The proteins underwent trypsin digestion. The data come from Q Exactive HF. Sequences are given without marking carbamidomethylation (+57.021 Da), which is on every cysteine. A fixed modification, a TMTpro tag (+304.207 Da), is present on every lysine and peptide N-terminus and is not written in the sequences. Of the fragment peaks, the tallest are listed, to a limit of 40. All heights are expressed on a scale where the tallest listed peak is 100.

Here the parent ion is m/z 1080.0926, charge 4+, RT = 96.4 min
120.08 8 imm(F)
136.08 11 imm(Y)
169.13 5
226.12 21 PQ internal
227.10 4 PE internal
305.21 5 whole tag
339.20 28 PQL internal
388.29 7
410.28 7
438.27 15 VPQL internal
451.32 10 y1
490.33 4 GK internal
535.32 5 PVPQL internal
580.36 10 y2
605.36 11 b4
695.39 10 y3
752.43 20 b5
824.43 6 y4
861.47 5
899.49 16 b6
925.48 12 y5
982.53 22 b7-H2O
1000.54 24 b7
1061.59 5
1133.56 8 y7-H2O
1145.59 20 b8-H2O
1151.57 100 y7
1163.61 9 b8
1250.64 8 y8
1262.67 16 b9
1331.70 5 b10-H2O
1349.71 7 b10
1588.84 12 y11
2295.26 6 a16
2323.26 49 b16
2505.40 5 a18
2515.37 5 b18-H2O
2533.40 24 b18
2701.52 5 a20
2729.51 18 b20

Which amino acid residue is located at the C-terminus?
Lysine, written K.

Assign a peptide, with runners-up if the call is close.
AASAFFTYVSLNQEGKPLPVPQLVPETEDEK
Chance of being right: 99%

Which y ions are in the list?
y1, y2, y3, y4, y5, y7, y8 and y11.

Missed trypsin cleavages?
Missed cleavages: none.